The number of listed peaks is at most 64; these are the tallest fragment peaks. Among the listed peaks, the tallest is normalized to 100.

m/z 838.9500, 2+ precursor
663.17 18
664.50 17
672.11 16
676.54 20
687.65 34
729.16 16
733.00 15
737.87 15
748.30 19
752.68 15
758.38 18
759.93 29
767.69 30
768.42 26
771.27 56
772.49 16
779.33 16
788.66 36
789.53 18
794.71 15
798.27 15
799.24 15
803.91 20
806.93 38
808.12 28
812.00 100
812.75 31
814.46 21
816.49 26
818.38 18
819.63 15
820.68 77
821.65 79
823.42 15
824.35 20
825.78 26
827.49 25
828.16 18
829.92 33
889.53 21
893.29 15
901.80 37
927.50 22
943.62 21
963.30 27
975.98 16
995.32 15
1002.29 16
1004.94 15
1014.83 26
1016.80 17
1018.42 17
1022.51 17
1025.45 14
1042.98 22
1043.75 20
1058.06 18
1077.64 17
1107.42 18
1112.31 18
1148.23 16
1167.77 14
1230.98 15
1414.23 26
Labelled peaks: y6 at 687.65; y7 +T at 788.66; y8 +I at 901.80; y9 +L at 1014.83; y11 +DT at 1230.98; b8 at 889.53; b10 +TS at 1077.64; prec-H2O 2+ at 829.92; y7 M+1 at 789.53
First choice: M(+15.99)GIEDTLITSLQALR
Match confidence: probable, 90%
Alternatives: none
Modified residues: oxidation on M1 | Formula: C71H125N19O25S | Backbone bonds with an ion: 6 of 14 | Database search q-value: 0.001 | Neutral mass: 1675.885 Da | Stretches of unproven order: M1-E4, D5-T6, L11-R15

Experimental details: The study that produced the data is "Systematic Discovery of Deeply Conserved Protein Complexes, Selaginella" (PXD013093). Sample origin: Selaginella moellendorffii. Proteolytic enzyme: trypsin. Instrument of acquisition: Orbitrap Fusion Lumos. Fragment m/z values are accurate only to about 0.5.